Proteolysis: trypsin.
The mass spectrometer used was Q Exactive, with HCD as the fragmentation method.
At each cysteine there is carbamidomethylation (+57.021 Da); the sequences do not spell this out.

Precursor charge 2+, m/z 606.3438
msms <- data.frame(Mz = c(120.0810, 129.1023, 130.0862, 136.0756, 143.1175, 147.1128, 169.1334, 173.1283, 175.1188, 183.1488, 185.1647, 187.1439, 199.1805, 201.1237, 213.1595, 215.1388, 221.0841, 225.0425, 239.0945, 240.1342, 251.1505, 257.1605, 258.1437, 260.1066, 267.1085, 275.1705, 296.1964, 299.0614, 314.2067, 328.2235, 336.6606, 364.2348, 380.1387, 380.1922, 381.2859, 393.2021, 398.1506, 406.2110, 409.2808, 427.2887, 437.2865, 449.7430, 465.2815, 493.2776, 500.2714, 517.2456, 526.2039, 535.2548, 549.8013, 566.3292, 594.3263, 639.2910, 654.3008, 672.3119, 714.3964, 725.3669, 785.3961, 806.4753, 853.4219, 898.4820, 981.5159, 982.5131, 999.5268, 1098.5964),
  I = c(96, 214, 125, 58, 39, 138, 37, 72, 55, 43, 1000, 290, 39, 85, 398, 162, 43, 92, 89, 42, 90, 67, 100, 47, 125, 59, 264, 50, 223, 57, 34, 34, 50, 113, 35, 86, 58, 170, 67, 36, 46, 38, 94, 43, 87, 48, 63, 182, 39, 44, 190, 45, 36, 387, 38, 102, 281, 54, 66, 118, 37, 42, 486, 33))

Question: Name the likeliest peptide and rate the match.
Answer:
1. LVTLLHEMQK | confident

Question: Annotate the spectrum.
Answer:
* 185.1647 = a2
* 999.5268 = y8
* 213.1595 = b2
* 672.3119 = y5
* 187.1439 = int(TL-CO)
* 785.3961 = y6
* 296.1964 = b3-H2O
* 314.2067 = b3
* 129.1023 = y1-H2O
* 535.2548 = y4
* 406.2110 = y3
* 215.1388 = int(TL)
* 147.1128 = y1
* 267.1085 = int(HE)
* 130.0862 = y1-NH3
* 898.4820 = y7
* 380.1922 = int(LHE)
* 258.1437 = y2-NH3
* 465.2815 = int(TLLH)
* 251.1505 = int(LH)
* 500.2714 = y8^2
* 393.2021 = y6^2
* 201.1237 = int(VT)
* 173.1283 = int(VT-CO)
* 257.1605 = y2-H2O
* 409.2808 = b4-H2O
* 526.2039 = int(HEMQ)
* 275.1705 = y2
* 398.1506 = int(HEM)
* 328.2235 = int(TLL)
* 806.4753 = b7
* 380.1387 = int(HEM-H2O)
* 517.2456 = y4-H2O
* 260.1066 = int(MQ)
* 493.2776 = int(LLHE)
* 982.5131 = y8-H2O isotope
* 549.8013 = y9^2
* 449.7430 = y7^2
* 981.5159 = y8-H2O
* 427.2887 = b4
* 654.3008 = y5-H2O
* 336.6606 = y5^2
* 364.2348 = int(LLH)
* 1098.5964 = y9

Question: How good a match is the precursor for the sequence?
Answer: The expected m/z is 606.3445, making the error -1.1 ppm.

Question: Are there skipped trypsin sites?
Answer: Zero missed sites.